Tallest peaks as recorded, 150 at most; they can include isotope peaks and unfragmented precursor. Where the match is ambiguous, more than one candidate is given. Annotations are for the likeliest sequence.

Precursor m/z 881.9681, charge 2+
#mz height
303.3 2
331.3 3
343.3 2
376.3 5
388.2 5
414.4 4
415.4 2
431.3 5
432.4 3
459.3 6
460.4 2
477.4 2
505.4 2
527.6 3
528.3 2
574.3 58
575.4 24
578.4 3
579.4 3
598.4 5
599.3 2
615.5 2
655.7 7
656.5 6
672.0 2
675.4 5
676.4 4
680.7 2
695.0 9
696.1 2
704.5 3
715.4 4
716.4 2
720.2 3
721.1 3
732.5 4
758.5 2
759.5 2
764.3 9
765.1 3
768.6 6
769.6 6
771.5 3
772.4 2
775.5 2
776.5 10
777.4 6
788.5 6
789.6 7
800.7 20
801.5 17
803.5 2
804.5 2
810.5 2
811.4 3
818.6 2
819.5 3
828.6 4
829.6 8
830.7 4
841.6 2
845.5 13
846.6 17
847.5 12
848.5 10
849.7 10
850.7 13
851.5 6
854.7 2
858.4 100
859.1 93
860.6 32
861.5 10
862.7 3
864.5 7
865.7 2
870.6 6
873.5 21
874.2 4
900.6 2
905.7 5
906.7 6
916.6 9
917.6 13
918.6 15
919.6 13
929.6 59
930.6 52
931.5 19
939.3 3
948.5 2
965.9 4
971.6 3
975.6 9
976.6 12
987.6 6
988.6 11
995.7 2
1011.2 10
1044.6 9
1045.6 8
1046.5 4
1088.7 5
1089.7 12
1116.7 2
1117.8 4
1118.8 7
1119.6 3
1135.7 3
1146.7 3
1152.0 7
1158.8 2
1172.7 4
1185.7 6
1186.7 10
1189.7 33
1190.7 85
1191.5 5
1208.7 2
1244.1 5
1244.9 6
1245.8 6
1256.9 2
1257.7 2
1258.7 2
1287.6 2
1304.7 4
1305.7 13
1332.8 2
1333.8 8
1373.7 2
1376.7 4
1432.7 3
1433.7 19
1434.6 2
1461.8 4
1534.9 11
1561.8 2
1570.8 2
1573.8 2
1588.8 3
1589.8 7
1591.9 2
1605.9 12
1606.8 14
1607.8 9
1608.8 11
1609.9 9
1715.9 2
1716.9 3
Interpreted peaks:
  578.4 y4
  788.5 y6
  845.5 y7
  916.6 y8
  987.6 y9
  1088.7 y10
  1189.7 y11
  1432.7 y14
  331.3 b1
  388.2 b2
  459.3 b3
  574.3 b4
  675.4 b5
  776.5 b6
  847.5 b7
  918.6 b8
  975.6 b9
  1185.7 b11
  1332.8 b12
  1588.8 b14
  771.5 y6-NH3
  828.6 y7-NH3
  1172.7 y11-NH3
  758.5 b6-H2O
  829.6 b7-H2O
  900.6 b8-H2O
  819.5 a7
  1044.6 a10
  460.4 b3 13C
  575.4 b4 13C
  772.4 y6-NH3 13C
  777.4 b6 13C
  830.7 b7-H2O 13C
Ranking: {"[TMT6plex]-TGADTTAAGPLFQQR": "99%"}
Molecular formula: C73[13C]4H124N21[15N]O25
Theoretical neutral mass: 1761.9213 Da
Explained intensity: 21%
Bonds covered: 12 of 14
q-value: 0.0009
Protein: Polyglutamine-binding protein 1 (PQBP1, O60828)
Residues: 229-243
Protein's organism: Homo sapiens
Measured neutral mass: 1761.922 Da
Order not shown by the fragments: P10-L11

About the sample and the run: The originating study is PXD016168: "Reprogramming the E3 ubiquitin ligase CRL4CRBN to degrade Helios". Sampled organism(s): Homo sapiens. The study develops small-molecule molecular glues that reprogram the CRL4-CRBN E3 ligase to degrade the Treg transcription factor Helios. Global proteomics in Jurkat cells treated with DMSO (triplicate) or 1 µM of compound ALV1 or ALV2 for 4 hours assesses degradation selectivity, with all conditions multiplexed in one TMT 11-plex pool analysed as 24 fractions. Enzymatic digestion was performed using trypsin. Run on Orbitrap Fusion Lumos, fragmented with CID. Fragment masses are of low resolution, good to about 0.5 m/z.